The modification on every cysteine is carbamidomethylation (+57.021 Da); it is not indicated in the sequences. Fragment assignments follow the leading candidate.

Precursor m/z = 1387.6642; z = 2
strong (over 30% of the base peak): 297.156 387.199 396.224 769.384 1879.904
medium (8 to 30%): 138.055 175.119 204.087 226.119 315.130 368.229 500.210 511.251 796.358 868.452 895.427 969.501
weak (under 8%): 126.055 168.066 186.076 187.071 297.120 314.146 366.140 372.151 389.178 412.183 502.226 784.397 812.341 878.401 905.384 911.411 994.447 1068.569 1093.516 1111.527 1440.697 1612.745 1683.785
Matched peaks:
175.12	y1
387.20	y3
502.23	y4
769.38	y7
868.45	y8
969.50	y9
1068.57	y10
1440.70	y13
1612.75	y15
1683.79	y16
1879.90	y18
187.07	b2
315.13	b3
372.15	b4
500.21	b5
796.36	b8
895.43	b9
297.12	b3-H2O
878.40	b9-NH3
226.12	internal QP
297.16	internal PQA
314.15	internal QGQ
396.22	internal PQAV
Best candidate: DAQGQPQAVPVAGDENEVTVPGLDPDR (confidence 0.99)
PTMs: none
Molecular formula: C116H184N34O45
Share of listed intensity explained: 77%
Bond coverage: 16 of 26
Protein match: Tenascin-X (TNXB, P22105)
Residues: 1297-1323
Measured neutral mass: 2773.314 Da

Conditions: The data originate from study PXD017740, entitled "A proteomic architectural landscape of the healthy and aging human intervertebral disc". Source species: Homo sapiens. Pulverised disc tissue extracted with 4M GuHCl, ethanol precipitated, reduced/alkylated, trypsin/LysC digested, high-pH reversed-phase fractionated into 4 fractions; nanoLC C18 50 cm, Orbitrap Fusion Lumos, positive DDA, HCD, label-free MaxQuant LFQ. The sample: material: intervertebral disc; extract: 4M guanidine hydrochloride extract, tryptic peptides; fraction: high pH reversed-phase fraction 2. The sample was digested using trypsin. Acquisition details: instrument Orbitrap Fusion Lumos, fragmentation HCD.